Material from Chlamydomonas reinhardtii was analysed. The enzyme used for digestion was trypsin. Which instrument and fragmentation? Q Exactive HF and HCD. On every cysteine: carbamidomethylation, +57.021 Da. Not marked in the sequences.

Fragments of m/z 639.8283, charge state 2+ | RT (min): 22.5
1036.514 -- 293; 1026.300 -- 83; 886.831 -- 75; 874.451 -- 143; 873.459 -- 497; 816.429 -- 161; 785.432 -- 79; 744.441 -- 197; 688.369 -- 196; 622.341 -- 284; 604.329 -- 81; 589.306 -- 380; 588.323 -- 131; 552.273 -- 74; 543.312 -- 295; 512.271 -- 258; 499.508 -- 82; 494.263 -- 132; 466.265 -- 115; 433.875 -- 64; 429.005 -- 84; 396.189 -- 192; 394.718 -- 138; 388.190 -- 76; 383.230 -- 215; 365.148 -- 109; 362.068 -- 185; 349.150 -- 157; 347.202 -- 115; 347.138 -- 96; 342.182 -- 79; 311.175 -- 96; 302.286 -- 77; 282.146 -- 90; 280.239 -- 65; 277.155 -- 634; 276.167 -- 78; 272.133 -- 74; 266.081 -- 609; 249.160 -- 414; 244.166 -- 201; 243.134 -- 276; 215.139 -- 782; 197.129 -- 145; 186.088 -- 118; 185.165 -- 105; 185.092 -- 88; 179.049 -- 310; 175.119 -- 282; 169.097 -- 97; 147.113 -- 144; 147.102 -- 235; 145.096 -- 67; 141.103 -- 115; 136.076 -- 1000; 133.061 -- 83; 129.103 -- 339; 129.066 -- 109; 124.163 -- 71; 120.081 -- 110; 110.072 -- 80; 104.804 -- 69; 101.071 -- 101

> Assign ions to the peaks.
175.119 is y1, 276.167 is y2, 347.202 is y3, 589.306 is y5, 688.369 is y6, 816.429 is y7, 873.459 is y8, 1036.514 is y9, 243.134 is b2, 388.190 is b3-18, 215.139 is a2, 349.150 is internal YGQ, 101.071 is Q immonium, 136.076 is Y immonium

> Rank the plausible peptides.
ELYGQVNQATR
Confidence: near certain, 99%
Other possibilities: none

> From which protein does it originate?
Dynein alpha chain, flagellar outer arm (ODA11, Q39610), residues 2070 to 2080; number of other genes with the same peptide: 1.